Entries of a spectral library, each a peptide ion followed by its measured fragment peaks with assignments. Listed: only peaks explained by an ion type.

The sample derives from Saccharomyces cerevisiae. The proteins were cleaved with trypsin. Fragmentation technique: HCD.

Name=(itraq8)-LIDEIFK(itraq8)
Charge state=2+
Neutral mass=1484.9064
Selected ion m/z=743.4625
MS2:
305.214	601 (tag ion)
358.161	196 (internal IDE)
390.303	541 (a1)
418.298	1000 (b1)
451.320	568 (y1)
503.386	69 (a2)
531.383	327 (b2)
598.388	462 (y2)
646.410	730 (b3)
711.473	169 (y3)
747.457	272 (a4)
775.452	830 (b4)
840.516	197 (y4)
860.540	168 (a5)
888.536	300 (b5)
955.540	100 (y5)
1035.603	89 (b6)
1068.626	57 (y6)
Confidence in the match: very high

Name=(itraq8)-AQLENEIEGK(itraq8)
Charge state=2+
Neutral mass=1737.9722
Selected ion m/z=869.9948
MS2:
305.214	986 (tag ion)
348.258	333 (a1)
376.252	512 (b1)
451.320	1000 (y1)
504.311	699 (b2)
508.341	655 (y2)
617.394	491 (b3)
746.436	565 (b4)
1102.606	433 (b7)
Confidence in the match: very high